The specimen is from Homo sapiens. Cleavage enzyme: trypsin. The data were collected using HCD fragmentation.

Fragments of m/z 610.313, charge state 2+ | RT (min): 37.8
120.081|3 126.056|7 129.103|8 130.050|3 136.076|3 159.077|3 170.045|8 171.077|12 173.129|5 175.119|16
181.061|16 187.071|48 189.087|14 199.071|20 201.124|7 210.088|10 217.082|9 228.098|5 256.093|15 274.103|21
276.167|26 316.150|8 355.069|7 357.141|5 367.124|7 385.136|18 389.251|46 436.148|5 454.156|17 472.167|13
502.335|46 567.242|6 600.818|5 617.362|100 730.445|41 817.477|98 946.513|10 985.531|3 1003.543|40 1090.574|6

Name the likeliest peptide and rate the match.
Q(deam)SGESIDIITR
Estimated probability: 99%

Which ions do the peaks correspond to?
159.077: int. GE-CO, 173.129: int. SI-CO, 175.119: y1, 187.071: int. GE, 189.087: a2, 199.071: b2-H2O, 201.124: int. SI, 217.082: b2, 256.093: b3-H2O, 274.103: b3, 276.167: y2, 316.150: int. SID, 385.136: b4-H2O, 389.251: y3, 472.167: b5-H2O, 502.335: y4, 617.362: y5, 730.445: y6, 817.477: y7, 946.513: y8, 985.531: y9-H2O, 1003.543: y9, 1090.574: y10

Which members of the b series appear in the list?
b2 and b3.

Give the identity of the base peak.
m/z 617.362 is assigned as y5, that is, the last 5 residues (DIITR), charge 1+.

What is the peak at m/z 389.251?
m/z 389.251 is due to y3, that is, the last 3 residues (ITR), charge 1+.